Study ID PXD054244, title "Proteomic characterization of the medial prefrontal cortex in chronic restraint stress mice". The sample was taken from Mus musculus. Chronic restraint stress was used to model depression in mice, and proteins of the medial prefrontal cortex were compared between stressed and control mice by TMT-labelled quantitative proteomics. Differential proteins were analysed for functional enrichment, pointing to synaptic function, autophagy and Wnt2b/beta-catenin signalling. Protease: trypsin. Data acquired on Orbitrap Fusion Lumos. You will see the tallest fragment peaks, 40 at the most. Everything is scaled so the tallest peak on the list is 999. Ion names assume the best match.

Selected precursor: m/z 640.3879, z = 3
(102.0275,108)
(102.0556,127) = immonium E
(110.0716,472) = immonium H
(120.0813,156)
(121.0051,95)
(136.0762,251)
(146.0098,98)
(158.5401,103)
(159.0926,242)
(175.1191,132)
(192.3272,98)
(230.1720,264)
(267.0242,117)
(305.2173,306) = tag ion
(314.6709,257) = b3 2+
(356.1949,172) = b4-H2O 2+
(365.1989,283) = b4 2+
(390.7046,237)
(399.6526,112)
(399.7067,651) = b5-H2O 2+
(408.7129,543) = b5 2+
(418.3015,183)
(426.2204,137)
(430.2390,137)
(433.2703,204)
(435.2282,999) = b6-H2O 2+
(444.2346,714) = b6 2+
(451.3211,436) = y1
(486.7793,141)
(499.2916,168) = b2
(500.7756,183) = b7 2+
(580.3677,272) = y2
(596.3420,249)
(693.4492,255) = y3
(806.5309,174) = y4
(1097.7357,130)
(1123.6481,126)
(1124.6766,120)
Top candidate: [TMTpro]-GHETSALLILEK[TMTpro]
Match probability: 99%
PTMs: a TMTpro tag on the N-terminus and a TMTpro tag on K12
Chemical formula: C74[13C]14H149N17[15N]4O25
Calculated mass: 1918.1385 Da
Precursor mass error: +1.8 ppm
Share of listed intensity explained: 64%
Protein: Serine/threonine-protein phosphatase 6 regulatory ankyrin repeat subunit A (Ankrd28, Q505D1)
Observed mass: 1918.142 Da